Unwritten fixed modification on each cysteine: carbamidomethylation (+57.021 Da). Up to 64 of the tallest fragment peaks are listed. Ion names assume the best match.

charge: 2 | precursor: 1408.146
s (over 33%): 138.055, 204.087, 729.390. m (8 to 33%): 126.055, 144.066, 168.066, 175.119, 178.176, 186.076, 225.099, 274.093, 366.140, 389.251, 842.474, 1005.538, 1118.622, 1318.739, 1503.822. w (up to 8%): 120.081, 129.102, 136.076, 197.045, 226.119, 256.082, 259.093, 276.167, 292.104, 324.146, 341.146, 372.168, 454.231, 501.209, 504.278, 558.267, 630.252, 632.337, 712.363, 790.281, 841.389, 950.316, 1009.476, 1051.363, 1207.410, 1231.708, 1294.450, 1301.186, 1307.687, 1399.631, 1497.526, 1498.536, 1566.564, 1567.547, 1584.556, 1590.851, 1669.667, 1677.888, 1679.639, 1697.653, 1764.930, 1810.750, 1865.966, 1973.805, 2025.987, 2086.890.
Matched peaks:
  175.119 y1 +R
  276.167 y2 +T
  389.251 y3 +I
  504.278 y4 +D
  632.337 y5 +Q
  729.390 y6 +P
  842.474 y7 +I
  1005.538 y8 +Y
  1118.622 y9 +I
  1231.708 y10 +I
  1318.739 y11 +S
  1503.822 y13 +GQ
  1590.851 y14 +S
  1677.888 y15 +S
  1764.930 y16 +S
  1865.966 y17 +T
  2025.987 y18 +C
  225.099 b2 +HS
  372.168 b3 +F
  501.209 b4 +E
  630.252 b5 +E
  790.281 b6 +C
  950.316 b7 +C
  1051.363 b8 +T
  1497.526 b13
  1697.653 b15 +SI
  1810.750 b16 +I
  1973.805 b17 +Y
  2086.890 b18 +I
  712.363 y6-NH3
  1207.410 b10-H2O
  1294.450 b11-H2O
  1566.564 b14-H2O
  1567.547 b14-NH3
  1679.639 b15-H2O
  1669.667 a15
  1399.631 p-NH3^2+
  226.119 internal-PQ
  259.093 internal-EE
  341.146 internal-PQD
  454.231 internal-IPQD
  120.081 F immonium
  136.076 Y immonium
  1498.536 b13 iso1
Best candidate: HSFEECCTSSSGQSIIYIPQDITR, almost certain
Modified residues: only the fixed ones
Matched intensity: 54%
Bond coverage: 21 of 23
From protein: Inositol polyphosphate-4-phosphatase type I A (Inpp4a, Q9EPW0)
Location: 388-411

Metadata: Sample details: organism: Mus musculus; material: brain; treatment: untreated; extract: MAX glycopeptide enrichment. The digesting enzyme was trypsin. The instrument in this experiment was Orbitrap Fusion Lumos; ions were fragmented by HCD.